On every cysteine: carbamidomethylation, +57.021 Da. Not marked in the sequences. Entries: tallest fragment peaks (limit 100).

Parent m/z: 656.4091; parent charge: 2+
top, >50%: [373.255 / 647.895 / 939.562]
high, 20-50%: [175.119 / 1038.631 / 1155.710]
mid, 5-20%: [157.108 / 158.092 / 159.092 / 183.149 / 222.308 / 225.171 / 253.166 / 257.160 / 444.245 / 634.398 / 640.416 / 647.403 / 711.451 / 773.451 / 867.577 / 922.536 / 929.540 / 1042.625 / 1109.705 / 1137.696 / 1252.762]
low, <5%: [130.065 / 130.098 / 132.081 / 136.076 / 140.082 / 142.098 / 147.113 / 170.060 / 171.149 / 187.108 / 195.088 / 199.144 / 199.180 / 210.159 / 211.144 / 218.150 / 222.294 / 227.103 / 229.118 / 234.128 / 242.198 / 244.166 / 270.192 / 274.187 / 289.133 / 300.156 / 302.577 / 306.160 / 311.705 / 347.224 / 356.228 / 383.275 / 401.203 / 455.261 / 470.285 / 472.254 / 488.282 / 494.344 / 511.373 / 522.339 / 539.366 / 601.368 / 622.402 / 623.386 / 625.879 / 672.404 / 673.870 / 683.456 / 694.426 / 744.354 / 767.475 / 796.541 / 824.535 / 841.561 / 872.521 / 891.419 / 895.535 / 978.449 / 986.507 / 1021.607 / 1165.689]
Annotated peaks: y1-18 = 157.108 | y1-17 = 158.092 | internal-VV-28 = 171.149 | y1 = 175.119 | internal-VV = 199.144 | internal-LD = 229.118 | a2 = 242.198 | b2-17 = 253.166 | y2-17 = 257.160 | b2 = 270.192 | y2 = 274.187 | internal-ALD = 300.156 | b6-18^2 = 311.705 | b7-18^2 = 347.224 | b7^2 = 356.228 | y3 = 373.255 | b3 = 383.275 | internal-TALD = 401.203 | b9^2 = 470.285 | y4 = 488.282 | a5 = 511.373 | b5-17 = 522.339 | b5 = 539.366 | y5 = 601.368 | b6-18 = 622.402 | b6-17 = 623.386 | b6 = 640.416 | precursor-18^2 = 647.403 | precursor-17^2 = 647.895 | y6 = 672.404 | a7 = 683.456 | b7-17 = 694.426 | b7 = 711.451 | y7 = 773.451 | a8 = 796.541 | b8 = 824.535 | y8 = 872.521 | b9-17 = 922.536 | y9 = 929.540 | b9 = 939.562 | b10-17 = 1021.607 | b10 = 1038.631 | y10 = 1042.625 | a11 = 1109.705 | b11 = 1137.696 | y11 = 1155.710
Candidates:
* RLLGVTALDVVR 99%
Mods: none
Formula: C58H106N18O16
Precursor error: +0.2 ppm
Explained intensity: 78%
Backbone bonds with an ion: 11 of 11
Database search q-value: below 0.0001
Protein: malate dehydrogenase (KK1_000699, A0A151SIF2)
Stretches of unproven order: none

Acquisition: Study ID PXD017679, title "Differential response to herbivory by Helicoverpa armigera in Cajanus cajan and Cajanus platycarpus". The sample originates from Cajanus cajan. Conditions of this sample: material: leaf. Proteins were cut into peptides with trypsin. MS instrument: Q Exactive HF.